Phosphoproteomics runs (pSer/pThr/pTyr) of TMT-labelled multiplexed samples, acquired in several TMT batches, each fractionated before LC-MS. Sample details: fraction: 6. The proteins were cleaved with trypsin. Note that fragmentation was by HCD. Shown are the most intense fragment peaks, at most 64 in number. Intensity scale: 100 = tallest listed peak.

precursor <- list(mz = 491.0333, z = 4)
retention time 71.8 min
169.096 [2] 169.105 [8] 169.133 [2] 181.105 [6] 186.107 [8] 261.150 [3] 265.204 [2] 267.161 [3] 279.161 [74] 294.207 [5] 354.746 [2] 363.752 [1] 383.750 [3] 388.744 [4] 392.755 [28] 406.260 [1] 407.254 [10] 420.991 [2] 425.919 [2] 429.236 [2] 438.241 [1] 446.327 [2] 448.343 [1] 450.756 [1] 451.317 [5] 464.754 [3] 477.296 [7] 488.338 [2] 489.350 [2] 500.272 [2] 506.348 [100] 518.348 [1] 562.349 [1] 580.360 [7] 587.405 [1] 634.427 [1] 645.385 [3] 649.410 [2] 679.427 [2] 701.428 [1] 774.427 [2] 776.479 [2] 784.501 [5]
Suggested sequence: (tmtpro)-TAPAETAAPAPVEK(tmtpro)
ID confidence: highly likely
Formula: C75[13C]14H147N17[15N]4O27
Precursor mass error: -4.3 ppm
Bond coverage: 8 of 13
Observed mass: 1960.104 Da
Order taken from the database: P3-A4, T6-A10
Identified fragments: 451.317: y1 +K(tmtpro) | 580.360: y2 +E | 679.427: y3 +V | 776.479: y4 +P | 388.744: y4^2+ | 406.260: b1 +(tmtpro)-T | 477.296: b2 +A | 645.385: b4 +PA | 774.427: b5 +E | 562.349: y2-H2O